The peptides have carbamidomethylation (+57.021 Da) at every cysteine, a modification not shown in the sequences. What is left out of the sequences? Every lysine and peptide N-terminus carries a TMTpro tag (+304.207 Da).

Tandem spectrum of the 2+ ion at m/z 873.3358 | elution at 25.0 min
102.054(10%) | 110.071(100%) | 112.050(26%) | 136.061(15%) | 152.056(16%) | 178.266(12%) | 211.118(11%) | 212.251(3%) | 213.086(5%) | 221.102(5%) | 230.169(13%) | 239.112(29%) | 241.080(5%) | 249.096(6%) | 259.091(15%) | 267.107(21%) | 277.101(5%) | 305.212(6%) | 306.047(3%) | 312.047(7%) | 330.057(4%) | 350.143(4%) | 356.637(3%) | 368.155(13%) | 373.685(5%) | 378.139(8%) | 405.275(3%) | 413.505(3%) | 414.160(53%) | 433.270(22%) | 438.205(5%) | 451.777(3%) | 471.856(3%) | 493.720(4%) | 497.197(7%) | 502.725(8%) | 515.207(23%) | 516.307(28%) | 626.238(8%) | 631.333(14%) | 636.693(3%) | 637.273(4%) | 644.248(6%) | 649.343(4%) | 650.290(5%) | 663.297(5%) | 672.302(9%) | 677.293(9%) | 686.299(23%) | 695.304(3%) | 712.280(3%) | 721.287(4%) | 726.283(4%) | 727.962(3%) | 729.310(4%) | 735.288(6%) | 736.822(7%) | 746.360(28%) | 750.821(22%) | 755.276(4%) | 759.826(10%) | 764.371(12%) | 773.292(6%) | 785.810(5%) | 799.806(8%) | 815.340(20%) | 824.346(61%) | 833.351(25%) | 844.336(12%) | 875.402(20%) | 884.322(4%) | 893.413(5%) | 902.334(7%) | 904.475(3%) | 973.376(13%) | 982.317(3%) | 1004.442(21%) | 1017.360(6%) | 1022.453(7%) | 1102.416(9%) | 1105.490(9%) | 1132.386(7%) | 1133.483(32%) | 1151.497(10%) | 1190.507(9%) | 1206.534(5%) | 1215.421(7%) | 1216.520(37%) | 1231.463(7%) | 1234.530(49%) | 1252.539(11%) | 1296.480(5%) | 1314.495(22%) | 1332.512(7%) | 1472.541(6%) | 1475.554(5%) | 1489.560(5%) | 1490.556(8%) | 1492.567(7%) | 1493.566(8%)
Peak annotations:
277.10	y2
414.16	y3
515.21	y4
644.25	y5
773.29	y6
902.33	y7
1017.36	y8
1132.39	y9
433.27	b1
729.31	b3
844.34	b4
973.38	b5
1102.42	b6
1231.46	b7
1332.51	b8
735.29	b9^2
799.81	b10^2
259.09	y2-H2O
497.20	y4-H2O
626.24	y5-H2O
755.28	y6-H2O
378.14	y6-H2O^2
884.32	y7-H2O
1215.42	y10-H3PO4
516.31	b2-H3PO4
631.33	b3-H3PO4
712.28	b3-NH3
746.36	b4-H3PO4
875.40	b5-H3PO4
1004.44	b6-H3PO4
1133.48	b7-H3PO4
1234.53	b8-H3PO4
1314.50	b8-H2O
686.30	b9-H3PO4^2
726.28	b9-H2O^2
750.82	b10-H3PO4^2
405.28	a1
824.35	p-H3PO4^2
211.12	TH-CO internal
221.10	TH-H2O internal
239.11	TH internal
249.10	HE-H2O internal
267.11	HE internal
350.14	ETH-H2O internal
368.16	ETH internal
102.05	imm. E
110.07	imm. H
305.21	cleaved tag
What it could be: {"QT(ph)DDEEETHEE": "99%"}
Molecular formula: C60[13C]7H102N15[15N]2O35P; Calculated mass: 1744.6637 Da; Bond coverage: 10 of 10

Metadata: Conditions of this sample: fraction: 1. Digest: trypsin. How were the ions fragmented? By HCD.